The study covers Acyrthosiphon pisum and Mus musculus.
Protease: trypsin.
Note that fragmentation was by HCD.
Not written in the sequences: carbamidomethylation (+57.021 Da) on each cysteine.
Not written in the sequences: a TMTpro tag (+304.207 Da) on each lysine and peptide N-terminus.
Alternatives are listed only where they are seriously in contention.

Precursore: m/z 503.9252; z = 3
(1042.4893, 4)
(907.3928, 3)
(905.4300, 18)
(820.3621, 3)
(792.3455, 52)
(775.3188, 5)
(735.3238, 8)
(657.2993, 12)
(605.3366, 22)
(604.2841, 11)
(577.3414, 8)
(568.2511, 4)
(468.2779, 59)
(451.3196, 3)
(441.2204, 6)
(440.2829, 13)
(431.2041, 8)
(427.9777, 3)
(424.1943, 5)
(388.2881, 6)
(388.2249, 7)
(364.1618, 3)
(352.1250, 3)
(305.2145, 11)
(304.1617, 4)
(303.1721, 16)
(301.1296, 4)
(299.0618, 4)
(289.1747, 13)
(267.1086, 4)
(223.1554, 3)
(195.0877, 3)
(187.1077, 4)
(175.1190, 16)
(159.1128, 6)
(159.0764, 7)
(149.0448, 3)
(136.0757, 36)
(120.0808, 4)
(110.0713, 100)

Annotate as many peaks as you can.
- y(1), 175.1190
- y(2), 304.1617
- y(3), 441.2204
- y(4), 604.2841
- y(5), 735.3238
- y(6), 792.3455
- y(7), 905.4300
- y(8), 1042.4893
- b(1), 468.2779
- b(2), 605.3366
- b(2)^2, 303.1721
- b(4)^2, 388.2249
- y(3)-NH3, 424.1943
- y(6)-NH3, 775.3188
- a(1), 440.2829
- a(2), 577.3414
- internal HE, 267.1086
- internal YH, 301.1296
- imm H, 110.0713
- imm Y, 136.0757
- cleaved tag, 305.2145

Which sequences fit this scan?
YHLGMYHER (0.99)

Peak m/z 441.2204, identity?
m/z 441.2204 is identified as y(3), representing the last 3 residues (HER), charge 1+.